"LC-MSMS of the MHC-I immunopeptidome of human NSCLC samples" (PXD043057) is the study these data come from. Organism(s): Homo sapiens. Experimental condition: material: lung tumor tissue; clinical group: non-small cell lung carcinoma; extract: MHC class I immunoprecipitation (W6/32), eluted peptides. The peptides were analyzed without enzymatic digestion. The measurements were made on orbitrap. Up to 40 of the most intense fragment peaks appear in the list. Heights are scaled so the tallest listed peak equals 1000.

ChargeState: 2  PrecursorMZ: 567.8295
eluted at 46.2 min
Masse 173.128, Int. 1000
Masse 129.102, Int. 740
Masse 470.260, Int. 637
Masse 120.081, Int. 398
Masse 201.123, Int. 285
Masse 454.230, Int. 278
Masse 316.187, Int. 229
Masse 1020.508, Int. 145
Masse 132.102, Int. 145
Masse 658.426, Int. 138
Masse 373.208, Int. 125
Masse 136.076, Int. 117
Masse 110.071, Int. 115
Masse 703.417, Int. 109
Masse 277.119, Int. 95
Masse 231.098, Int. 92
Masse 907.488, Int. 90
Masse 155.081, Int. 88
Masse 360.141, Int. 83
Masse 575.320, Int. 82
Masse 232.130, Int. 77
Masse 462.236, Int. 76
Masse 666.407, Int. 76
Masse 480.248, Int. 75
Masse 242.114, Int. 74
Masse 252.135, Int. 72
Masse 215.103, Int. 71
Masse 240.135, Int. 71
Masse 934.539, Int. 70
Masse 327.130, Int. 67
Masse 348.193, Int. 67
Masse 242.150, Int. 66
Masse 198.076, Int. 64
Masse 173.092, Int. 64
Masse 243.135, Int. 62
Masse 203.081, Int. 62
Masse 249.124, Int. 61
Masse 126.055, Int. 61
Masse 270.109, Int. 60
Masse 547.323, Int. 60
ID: SLFEKGLKNV (0.90)
Modifications: none
Formula: C52H87N13O15
Monoisotopic mass: 1133.6445 Da
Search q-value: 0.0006
Source protein: F-box/LRR-repeat protein 5 (FBXL5, Q9UKA1)
Residues: 90-99
Precursor neutral mass: 1133.644 Da
Stretches of unproven order: S1-L2, K5-K8, N9-V10
Fragment assignments: {"120.081": "imm F", "173.128": "a2", "201.123": "b2", "215.103": "y2-NH3", "232.130": "y2", "348.193": "b3", "462.236": "int. FEKG", "658.426": "y6", "934.539": "y8"}